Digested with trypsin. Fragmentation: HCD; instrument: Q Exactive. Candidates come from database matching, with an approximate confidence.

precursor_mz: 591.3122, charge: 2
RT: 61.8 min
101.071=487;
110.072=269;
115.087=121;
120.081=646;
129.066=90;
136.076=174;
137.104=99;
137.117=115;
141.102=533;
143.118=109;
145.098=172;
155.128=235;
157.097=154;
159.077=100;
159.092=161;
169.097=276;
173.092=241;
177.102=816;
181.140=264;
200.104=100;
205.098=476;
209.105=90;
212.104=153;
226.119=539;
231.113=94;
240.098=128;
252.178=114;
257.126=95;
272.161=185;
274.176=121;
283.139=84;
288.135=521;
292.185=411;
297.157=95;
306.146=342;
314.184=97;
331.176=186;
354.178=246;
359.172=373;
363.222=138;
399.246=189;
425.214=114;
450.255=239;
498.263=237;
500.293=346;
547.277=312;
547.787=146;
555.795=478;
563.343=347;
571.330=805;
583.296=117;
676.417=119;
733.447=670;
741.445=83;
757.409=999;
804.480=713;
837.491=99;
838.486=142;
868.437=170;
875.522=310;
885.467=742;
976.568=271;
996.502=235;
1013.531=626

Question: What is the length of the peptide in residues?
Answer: The peptide has 10 residues.

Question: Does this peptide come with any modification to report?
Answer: Yes, the peptide has a heavy SILAC label on R10.

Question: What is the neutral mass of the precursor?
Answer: 1180.610 Da [(m/z − 1.00728) × 2].

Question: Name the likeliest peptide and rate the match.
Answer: APQQWATFAR[Label:13C(6)] [99%]

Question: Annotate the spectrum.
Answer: imm. Q (101.071) | imm. F (120.081) | a2 (141.102) | int(AT-CO) (145.098) | imm. W (159.092) | b2 (169.097) | int(AT) (173.092) | y1 (181.140) | int(PQ) (226.119) | y2 (252.178) | int(QQ) (257.126) | b3 (297.157) | int(PQQ) (354.178) | int(WAT) (359.172) | y3 (399.246) | b4 (425.214) | y8-H2O++ (498.263) | y4 (500.293) | y9-NH3++ (547.277) | y9++ (555.795) | y5 (571.330) | y6 (757.409) | y7-NH3 (868.437) | y7 (885.467) | y8-NH3 (996.502) | y8 (1013.531)

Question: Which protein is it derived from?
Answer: Large ribosomal subunit protein uL13m (MRPL13, Q9BYD1), residues 7 to 16.

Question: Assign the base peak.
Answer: The m/z 757.409 peak is y6, meaning the last 6 residues (WATFAR), charge 1+.

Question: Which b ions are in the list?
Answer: b2, b3 and b4.

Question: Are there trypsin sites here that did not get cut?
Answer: None were missed.